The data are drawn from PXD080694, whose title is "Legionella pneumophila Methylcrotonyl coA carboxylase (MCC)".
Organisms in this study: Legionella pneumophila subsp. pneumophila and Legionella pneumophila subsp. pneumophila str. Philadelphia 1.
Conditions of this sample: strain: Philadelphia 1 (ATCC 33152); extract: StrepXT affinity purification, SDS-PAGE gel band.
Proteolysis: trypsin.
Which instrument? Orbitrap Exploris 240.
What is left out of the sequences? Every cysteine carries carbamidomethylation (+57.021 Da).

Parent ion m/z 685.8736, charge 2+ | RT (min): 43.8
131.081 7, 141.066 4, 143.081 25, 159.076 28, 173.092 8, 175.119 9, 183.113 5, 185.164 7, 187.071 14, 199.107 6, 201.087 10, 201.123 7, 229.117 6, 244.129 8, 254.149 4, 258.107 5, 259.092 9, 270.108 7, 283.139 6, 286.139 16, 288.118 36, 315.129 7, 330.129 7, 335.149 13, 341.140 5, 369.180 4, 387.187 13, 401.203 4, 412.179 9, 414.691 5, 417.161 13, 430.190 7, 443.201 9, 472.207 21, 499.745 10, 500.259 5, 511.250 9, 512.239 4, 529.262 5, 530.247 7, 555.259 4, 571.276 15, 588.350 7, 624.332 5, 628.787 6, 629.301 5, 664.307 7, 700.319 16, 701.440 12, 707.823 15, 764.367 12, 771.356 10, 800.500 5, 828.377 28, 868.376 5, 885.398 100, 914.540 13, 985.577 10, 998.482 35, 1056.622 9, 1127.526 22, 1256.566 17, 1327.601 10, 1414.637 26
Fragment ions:
| m/z | ion |
|---|---|
| 159.08 | a2 |
| 187.07 | b2 |
| 914.54 | y8 |
| 985.58 | y9 |
| 175.12 | y1 |
| 1056.62 | y10 |
| 315.13 | b3 |
| 588.35 | y5 |
| 800.50 | y7 |
Top hit: GEQAANVLAQITR - 90%
Modified residues: none; Theoretical neutral mass: 1369.7314 Da; Precursor error: +0.9 ppm; Bonds covered: 7 of 12; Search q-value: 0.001; From protein: Propionyl CoA carboxylase beta subunit (lpg1827, Q5ZUH1); Location: 447-459; Taxon: Legionella pneumophila; Measured neutral mass: 1369.733 Da; Termini: one end was not made by the enzyme; Stretches of unproven order: G1-E2, V7-L8, A9-T12